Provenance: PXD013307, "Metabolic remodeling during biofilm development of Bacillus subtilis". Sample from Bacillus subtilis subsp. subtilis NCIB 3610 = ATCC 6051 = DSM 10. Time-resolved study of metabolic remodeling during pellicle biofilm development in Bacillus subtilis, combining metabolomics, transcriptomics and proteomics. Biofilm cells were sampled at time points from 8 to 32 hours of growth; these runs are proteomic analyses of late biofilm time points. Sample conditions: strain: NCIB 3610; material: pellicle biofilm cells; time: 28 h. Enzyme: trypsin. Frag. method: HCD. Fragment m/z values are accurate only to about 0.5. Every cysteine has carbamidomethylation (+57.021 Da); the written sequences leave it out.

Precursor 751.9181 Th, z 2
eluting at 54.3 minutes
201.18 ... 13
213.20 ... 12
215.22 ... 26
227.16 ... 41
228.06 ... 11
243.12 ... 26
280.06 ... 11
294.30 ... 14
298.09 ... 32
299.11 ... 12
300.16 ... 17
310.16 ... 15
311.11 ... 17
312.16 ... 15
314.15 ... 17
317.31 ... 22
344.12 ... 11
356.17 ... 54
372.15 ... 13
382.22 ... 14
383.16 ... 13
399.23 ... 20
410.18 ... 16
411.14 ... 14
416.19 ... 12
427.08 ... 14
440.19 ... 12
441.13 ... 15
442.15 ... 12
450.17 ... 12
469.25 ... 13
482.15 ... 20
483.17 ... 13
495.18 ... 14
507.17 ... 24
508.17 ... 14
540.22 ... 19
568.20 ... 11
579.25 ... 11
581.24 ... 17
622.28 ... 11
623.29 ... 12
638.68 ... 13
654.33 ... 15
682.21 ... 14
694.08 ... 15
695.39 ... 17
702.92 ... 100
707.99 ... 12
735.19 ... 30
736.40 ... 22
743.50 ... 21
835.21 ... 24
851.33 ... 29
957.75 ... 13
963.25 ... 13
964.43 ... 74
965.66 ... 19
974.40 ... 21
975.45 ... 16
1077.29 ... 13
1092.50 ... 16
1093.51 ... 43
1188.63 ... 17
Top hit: VPTLEEVLDRFGK (strong)
Molecular formula: C68H111N17O21
Cleavages seen: 6 of 12
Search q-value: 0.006
Organism: Bacillus subtilis
Observed mass: 1501.822 Da
Peaks accounted for: 507.17: y4, 622.28: y5, 735.19: y6, 963.25: y8, 482.15: y8^2, 1092.50: y9, 298.09: b3, 540.22: b5, 280.06: b3-H2O